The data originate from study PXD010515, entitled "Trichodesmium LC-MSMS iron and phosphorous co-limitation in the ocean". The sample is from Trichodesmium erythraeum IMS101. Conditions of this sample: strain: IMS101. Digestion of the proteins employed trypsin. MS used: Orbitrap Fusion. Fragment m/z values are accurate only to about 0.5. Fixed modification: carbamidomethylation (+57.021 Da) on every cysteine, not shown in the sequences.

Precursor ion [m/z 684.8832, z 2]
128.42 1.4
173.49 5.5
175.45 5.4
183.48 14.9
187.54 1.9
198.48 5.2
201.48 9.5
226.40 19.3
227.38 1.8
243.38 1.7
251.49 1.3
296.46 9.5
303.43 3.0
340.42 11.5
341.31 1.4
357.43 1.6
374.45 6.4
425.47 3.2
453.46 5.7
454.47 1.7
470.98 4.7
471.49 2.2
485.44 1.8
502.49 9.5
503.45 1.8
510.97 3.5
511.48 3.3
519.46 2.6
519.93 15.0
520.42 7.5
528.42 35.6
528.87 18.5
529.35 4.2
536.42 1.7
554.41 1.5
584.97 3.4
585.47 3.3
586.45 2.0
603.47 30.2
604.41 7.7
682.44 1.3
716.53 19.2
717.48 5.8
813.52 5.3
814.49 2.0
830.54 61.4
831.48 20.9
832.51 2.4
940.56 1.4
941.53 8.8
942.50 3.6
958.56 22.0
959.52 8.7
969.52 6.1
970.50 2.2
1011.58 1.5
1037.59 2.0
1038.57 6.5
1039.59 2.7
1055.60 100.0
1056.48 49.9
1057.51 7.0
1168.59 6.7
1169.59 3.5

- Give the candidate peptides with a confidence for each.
  VTLPQNLTQAQR
Conf.: confident, 99%

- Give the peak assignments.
  y(1): 175.45
y(2): 303.43
y(3): 374.45
y(4): 502.49
y(5): 603.47
y(6): 716.53
y(7): 830.54
y(8): 958.56
y(9): 1055.60
y(9) 2+: 528.42
y(10): 1168.59
y(10) 2+: 584.97
b(2): 201.48
y(5)-H2O: 585.47
y(7)-NH3: 813.52
y(8)-NH3: 941.53
y(9)-H2O: 1037.59
b(2)-H2O: 183.48
b(3)-H2O: 296.46
a(5): 511.48
y(4) M+1: 503.45
y(5) M+1: 604.41
y(6) M+1: 717.48
y(7)-NH3 M+1: 814.49
y(7) M+1: 831.48
y(8)-NH3 M+1: 942.50
y(8) M+1: 959.52
y(9) M+1: 1056.48
y(10) M+1: 1169.59

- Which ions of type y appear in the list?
  y1, y2, y3, y4, y5, y6, y7, y8, y9 and y10.

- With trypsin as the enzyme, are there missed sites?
  Missed sites: 0.

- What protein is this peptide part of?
  6-phosphogluconate dehydrogenase, decarboxylating (Tery_1834, Q114I4), residues 436 to 447.

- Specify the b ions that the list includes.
  b2.